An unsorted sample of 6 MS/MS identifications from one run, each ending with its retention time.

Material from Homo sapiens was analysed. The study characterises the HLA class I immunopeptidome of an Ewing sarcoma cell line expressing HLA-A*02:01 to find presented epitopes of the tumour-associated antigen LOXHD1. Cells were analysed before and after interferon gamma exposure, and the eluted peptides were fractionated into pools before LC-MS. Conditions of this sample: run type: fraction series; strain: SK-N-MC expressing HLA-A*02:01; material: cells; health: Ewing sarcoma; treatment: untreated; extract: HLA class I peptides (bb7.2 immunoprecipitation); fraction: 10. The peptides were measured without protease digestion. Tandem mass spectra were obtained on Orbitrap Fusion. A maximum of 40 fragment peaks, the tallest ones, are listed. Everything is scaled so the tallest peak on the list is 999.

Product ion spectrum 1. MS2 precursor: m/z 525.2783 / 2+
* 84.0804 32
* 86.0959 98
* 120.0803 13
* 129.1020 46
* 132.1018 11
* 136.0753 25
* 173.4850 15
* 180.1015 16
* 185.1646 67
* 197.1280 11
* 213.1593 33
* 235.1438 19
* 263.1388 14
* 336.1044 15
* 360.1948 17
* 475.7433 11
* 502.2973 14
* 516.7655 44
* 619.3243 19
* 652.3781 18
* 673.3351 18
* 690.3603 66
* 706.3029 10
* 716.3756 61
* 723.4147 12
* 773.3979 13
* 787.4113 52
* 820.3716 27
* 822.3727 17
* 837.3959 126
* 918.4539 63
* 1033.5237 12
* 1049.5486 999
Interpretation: VLM[Oxidation]GMKNQL
ID confidence: almost certain, 99%
Other contenders: none
Explained peaks:
84.0804 immonium K-17
86.0959 immonium L/I
132.1018 y1
185.1646 a2
213.1593 b2
336.1044 int M[Oxidation]GM
360.1948 b3
475.7433 y8^2
502.2973 y4
516.7655 precursor-17^2
673.3351 y6-17
690.3603 y6
773.3979 y7-64
820.3716 y7-17
837.3959 y7
918.4539 b8
1049.5486 precursor
RT: 43.5 min

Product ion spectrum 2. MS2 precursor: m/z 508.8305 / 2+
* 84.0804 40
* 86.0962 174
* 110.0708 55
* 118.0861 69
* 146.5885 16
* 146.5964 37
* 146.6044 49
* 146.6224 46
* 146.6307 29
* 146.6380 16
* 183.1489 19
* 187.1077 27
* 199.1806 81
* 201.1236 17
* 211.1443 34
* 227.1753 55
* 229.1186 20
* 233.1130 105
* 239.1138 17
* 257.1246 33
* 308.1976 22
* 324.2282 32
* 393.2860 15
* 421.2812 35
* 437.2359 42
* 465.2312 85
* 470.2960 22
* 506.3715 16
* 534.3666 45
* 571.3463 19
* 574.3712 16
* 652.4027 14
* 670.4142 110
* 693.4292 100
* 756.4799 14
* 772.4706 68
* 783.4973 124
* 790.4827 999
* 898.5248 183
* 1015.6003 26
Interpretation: LLPPLIIHT
ID confidence: highly likely, 90%
Other contenders: none
Explained peaks:
86.0962 immonium L/I
110.0708 immonium H
183.1489 int LP-28
199.1806 a2
211.1443 int LP
227.1753 b2
239.1138 y2-18
257.1246 y2
308.1976 int LPP
324.2282 b3
393.2860 a4
421.2812 b4
506.3715 a5
534.3666 b5
574.3712 int PLIIH
693.4292 y6
772.4706 y7-18
790.4827 y7
Probably co-isolated: KLDITVLDV [z=2] - y1 118.0861, y2 233.1130, b4 470.2960, b5 571.3463, b6 670.4142, b7 783.4973, b8 898.5248
RT: 82.2 min

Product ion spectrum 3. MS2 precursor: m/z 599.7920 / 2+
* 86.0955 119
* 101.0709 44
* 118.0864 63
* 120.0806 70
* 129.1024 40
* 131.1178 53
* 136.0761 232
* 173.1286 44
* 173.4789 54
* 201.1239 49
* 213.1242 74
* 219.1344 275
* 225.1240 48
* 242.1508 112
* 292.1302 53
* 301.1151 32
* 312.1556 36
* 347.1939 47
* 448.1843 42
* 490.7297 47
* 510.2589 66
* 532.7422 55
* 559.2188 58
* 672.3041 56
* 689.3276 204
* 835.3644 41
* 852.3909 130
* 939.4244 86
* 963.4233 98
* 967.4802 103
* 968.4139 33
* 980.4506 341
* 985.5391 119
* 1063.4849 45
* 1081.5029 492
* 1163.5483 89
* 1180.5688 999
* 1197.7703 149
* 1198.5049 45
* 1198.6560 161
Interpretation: LQADNFYQTV
ID confidence: almost certain, 99%
Other contenders: none
Explained peaks:
86.0955 immonium L/I
101.0709 immonium Q
118.0864 y1
120.0806 immonium F
136.0761 immonium Y
201.1239 y2-18
219.1344 y2
225.1240 b2-17
242.1508 b2
292.1302 int YQ
301.1151 int ADN
347.1939 y3
448.1843 int ADNF
510.2589 y4
672.3041 b6-17
689.3276 b6
835.3644 b7-17
852.3909 b7
939.4244 y8-18
963.4233 b8-17
980.4506 b8
1063.4849 b9-18
1081.5029 b9
RT: 72.4 min

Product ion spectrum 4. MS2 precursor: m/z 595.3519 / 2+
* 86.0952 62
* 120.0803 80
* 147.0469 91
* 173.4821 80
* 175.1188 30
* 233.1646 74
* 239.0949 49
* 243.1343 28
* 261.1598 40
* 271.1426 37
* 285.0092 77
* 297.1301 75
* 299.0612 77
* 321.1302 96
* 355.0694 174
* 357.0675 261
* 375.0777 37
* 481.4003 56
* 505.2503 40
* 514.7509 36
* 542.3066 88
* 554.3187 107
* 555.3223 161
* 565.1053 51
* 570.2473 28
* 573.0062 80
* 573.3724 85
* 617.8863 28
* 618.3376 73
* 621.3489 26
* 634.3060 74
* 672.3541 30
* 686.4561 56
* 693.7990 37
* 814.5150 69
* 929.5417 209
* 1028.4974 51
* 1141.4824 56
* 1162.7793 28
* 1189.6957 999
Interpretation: FLDQLSLVVR
ID confidence: almost certain, 99%
Other contenders: none
Explained peaks:
86.0952 immonium L/I
120.0803 immonium F
175.1188 y1
233.1646 a2
261.1598 b2
573.3724 y5
686.4561 y6
814.5150 y7
929.5417 y8
1189.6957 precursor
RT: 86.2 min

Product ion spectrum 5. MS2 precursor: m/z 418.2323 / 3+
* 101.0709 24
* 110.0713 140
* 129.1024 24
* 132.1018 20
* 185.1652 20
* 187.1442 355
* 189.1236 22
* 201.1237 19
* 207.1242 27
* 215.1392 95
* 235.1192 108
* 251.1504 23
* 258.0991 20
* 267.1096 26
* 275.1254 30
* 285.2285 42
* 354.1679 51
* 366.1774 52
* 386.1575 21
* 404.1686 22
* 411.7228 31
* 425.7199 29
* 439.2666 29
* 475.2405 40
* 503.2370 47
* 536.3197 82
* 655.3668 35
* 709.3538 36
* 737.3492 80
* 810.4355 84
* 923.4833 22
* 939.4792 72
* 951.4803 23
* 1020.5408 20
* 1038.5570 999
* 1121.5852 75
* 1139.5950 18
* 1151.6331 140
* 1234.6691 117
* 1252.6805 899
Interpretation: TLVEHHPHLGL
ID confidence: almost certain, 99%
Other contenders: none
Explained peaks:
110.0713 immonium H
132.1018 y1
187.1442 a2
189.1236 y2
207.1242 int HP-28
215.1392 b2
235.1192 int HP
251.1504 int HL
267.1096 int EH
275.1254 int HH
366.1774 int VEH
386.1575 int EHH-18
404.1686 int EHH
439.2666 y4
503.2370 int VEHH
536.3197 y5
810.4355 y7
923.4833 a8
939.4792 y8
951.4803 b8
1020.5408 y9-18
1038.5570 y9
1121.5852 b10
1151.6331 y10
1252.6805 precursor
RT: 46.7 min

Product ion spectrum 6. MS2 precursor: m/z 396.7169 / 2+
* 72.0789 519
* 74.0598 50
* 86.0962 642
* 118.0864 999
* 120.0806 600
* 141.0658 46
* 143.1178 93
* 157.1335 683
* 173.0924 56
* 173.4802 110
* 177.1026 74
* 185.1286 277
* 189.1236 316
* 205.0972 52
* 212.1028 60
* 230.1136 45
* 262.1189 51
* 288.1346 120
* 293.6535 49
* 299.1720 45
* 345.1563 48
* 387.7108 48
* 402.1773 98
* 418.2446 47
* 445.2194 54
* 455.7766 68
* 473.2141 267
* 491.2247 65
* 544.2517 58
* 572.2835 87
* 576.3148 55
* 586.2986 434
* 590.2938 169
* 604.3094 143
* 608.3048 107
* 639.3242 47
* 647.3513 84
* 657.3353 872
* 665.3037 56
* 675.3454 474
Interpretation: ALGGFGTAV
ID confidence: almost certain, 99%
Other contenders: none
Explained peaks:
72.0789 immonium V
74.0598 immonium T
86.0962 immonium L/I
118.0864 y1
120.0806 immonium F
157.1335 a2
173.0924 int TA
177.1026 int GF-28
185.1286 b2
189.1236 y2
205.0972 int GF
212.1028 int GTA-18
230.1136 int GTA
262.1189 int GGF
299.1720 b4
387.7108 precursor-18^2
576.3148 a7
586.2986 b7-18
590.2938 y7-18
604.3094 b7
608.3048 y7
647.3513 a8
657.3353 b8-18
675.3454 b8
RT: 69.9 min